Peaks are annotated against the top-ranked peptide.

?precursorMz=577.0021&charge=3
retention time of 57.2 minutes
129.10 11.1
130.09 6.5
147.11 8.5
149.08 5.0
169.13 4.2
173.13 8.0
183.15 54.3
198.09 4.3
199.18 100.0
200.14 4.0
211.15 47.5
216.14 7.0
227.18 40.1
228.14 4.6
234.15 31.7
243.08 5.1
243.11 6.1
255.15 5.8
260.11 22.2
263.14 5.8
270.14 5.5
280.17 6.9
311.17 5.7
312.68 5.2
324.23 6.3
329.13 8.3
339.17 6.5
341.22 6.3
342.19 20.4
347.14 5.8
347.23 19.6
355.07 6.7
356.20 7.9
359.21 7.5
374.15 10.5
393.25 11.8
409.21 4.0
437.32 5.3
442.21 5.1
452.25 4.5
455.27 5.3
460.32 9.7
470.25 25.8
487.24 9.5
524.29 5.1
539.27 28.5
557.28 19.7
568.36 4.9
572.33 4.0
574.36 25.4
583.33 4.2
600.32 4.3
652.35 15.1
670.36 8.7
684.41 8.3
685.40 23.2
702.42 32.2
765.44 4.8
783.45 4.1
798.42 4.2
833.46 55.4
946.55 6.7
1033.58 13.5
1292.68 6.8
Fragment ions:
y1 +K 147.11
y2 +S 234.15
y3 +L 347.23
y4 +L 460.32
y5 +N 574.36
y6 +Q 702.42
y7 +M 833.46
y8 +I 946.55
y9 +S 1033.58
y11 +MQ 1292.68
b2 +IL 227.18
b3 +P 324.23
b4 +I 437.32
b5 +M 568.36
b7 +QS 783.45
y1-H2O 129.10
y1-NH3 130.09
y2-H2O 216.14
y6-H2O 684.41
y6-NH3 685.40
b7-H2O 765.44
a2 199.18
int(LP-CO) 183.15
int(NL-CO) 200.14
int(LP) 211.15
int(NL) 228.14
int(QN) 243.11
int(MQ) 260.11
int(MQS-H2O) 329.13
int(NLL) 341.22
int(PIM) 342.19
int(MQS) 347.14
int(QNL) 356.20
int(MQN) 374.15
int(LPIM) 455.27
int(PIMQ) 470.25
int(IMQN) 487.24
int(PIMQS) 557.28
int(PIMQSI) 670.36
Peptide call: ILPIMQSIMQNLLSK
ID confidence: 99%
PTMs: none
Formula: C77H137N19O21S2
Calculated monoisotopic mass: 1727.9678 Da
Precursor error: +9.6 ppm
Matched intensity: 80%
Protein's organism: Homo sapiens
Observed mass: 1727.984 Da

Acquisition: The material is from Homo sapiens. The technique used to fragment the peptides was HCD.